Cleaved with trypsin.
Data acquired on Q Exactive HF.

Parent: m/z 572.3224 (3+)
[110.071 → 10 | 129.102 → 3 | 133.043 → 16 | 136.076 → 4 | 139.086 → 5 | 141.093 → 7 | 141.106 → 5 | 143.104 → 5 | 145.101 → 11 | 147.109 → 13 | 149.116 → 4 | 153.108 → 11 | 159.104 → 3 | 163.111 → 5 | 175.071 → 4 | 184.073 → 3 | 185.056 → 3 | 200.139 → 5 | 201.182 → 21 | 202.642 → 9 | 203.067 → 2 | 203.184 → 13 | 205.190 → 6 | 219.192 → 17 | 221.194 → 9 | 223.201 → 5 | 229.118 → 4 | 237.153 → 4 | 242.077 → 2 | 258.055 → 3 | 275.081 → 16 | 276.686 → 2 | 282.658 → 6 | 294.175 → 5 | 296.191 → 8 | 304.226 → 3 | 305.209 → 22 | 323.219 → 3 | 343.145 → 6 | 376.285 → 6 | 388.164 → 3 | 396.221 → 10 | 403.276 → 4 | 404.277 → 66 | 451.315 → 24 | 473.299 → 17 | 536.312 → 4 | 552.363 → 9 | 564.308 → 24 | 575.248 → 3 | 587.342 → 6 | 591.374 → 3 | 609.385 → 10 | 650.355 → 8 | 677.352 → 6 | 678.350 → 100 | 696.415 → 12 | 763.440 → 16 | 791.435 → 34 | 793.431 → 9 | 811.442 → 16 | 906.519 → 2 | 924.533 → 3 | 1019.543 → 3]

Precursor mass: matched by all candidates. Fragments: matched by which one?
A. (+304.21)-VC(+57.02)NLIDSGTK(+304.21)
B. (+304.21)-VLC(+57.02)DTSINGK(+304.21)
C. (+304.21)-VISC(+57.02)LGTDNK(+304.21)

A. Matching the b and y ions to the spectrum gives 12 for A, 2 for B and 2 for C.

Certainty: secure, 99%
Peak identities:
immonium C(cam): 133.04
DS-CO internal: 175.07
DS-H2O internal: 185.06
DS internal: 203.07
ID internal: 229.12
C(+57.02)N internal: 275.08
y2^2: 276.69
y3-H2O^2: 296.19
tag ion: 305.21
a1: 376.29
C(+57.02)NL internal: 388.16
b1: 404.28
y1: 451.32
a2: 536.31
y2: 552.36
b2: 564.31
y3-H2O: 591.37
y3: 609.39
a3: 650.36
b3: 678.35
y4: 696.42
a4: 763.44
b4: 791.44
y5-H2O: 793.43
y5: 811.44
y6-H2O: 906.52
y6: 924.53
b6: 1019.54